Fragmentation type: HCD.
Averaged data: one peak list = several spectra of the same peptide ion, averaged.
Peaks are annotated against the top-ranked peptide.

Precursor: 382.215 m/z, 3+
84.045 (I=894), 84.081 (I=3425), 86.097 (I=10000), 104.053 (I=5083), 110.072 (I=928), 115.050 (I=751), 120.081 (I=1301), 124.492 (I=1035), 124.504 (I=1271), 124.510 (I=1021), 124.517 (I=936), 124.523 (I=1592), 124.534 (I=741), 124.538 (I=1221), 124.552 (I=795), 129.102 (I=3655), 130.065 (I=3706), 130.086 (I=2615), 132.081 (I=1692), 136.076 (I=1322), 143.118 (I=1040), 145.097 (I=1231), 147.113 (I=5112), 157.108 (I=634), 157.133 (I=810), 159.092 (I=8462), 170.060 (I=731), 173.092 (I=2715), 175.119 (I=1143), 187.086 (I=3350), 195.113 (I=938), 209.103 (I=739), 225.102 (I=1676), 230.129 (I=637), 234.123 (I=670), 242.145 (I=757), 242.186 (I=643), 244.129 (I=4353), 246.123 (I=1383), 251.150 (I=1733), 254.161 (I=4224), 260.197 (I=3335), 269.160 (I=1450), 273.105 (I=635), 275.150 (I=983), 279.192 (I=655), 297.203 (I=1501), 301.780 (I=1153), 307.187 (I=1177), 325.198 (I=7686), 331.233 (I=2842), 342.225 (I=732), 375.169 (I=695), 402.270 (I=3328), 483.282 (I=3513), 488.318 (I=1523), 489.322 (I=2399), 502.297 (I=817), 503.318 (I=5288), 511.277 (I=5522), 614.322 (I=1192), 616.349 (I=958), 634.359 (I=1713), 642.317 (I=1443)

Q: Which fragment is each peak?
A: 147.113 y1; 260.197 y2; 331.233 y3; 402.270 y4; 503.318 y5; 634.359 y6; 254.161 b2; 325.198 b3; 511.277 b4; 642.317 b5; 129.102 y1-H2O; 130.086 y1-NH3; 242.186 y2-H2O; 616.349 y6-H2O; 307.187 b3-H2O; 297.203 a3; 483.282 a4; 614.322 a5; 145.097 internal-TA-CO; 173.092 internal-TA; 244.129 internal-TAA; 375.169 internal-MTAA; 84.081 Imm-K-NH3; 86.097 Imm-L/I; 104.053 Imm-M; 159.092 Imm-W

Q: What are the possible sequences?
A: RPAWMTAALK, secure

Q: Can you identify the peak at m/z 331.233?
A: The signal at m/z 331.233 corresponds to y3, namely the last 3 residues (ALK), charge 1+.

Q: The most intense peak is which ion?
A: Ion: Imm-L/I. m/z: 86.097. Corresponds to the immonium ion of leucine or isoleucine.

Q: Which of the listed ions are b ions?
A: b2, b3, b4 and b5.